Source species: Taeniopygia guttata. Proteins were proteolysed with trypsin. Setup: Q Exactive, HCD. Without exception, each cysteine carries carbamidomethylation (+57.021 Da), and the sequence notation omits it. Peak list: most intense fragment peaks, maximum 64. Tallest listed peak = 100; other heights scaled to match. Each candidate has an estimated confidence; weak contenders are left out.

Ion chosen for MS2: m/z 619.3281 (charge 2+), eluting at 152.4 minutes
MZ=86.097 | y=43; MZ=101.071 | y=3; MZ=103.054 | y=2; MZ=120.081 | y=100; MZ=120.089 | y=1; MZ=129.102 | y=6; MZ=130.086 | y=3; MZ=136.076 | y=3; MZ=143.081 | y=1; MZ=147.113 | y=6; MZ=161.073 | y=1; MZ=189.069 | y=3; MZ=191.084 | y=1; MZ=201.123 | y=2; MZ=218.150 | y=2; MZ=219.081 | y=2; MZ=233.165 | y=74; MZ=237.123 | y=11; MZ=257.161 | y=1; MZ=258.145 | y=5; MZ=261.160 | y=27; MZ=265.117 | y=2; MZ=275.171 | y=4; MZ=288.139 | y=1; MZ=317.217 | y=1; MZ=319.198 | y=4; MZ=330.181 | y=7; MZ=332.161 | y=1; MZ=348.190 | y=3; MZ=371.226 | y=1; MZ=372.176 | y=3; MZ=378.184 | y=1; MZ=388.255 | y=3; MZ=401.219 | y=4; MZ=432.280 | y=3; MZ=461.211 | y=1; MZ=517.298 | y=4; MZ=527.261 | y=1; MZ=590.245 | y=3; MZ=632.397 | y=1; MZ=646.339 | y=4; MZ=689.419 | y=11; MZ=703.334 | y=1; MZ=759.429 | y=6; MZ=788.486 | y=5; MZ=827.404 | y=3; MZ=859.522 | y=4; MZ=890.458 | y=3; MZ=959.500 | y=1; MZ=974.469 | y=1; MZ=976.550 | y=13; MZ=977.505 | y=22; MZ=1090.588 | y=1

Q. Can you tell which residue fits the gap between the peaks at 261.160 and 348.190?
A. A gap of 87.030 fits serine (S), residue mass 87.032.

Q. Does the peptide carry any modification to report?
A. None to report.

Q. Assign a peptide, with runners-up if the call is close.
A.
  FLSMLEELQK	0.99

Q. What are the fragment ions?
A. immonium L/I 86.10, immonium Q 101.07, immonium F 120.08, y1-18 129.10, y1-17 130.09, y1 147.11, int(SM-28) 191.08, int(LS) 201.12, int(SM) 219.08, a2 233.17, y2-18 257.16, y2-17 258.15, b2 261.16, y2 275.17, b3-18 330.18, int(LSM) 332.16, b3 348.19, y3-17 371.23, int(LEE) 372.18, y3 388.26, y4 517.30, y5 646.34, y6 759.43, y7 890.46, y8-18 959.50, y8 977.51, y9 1090.59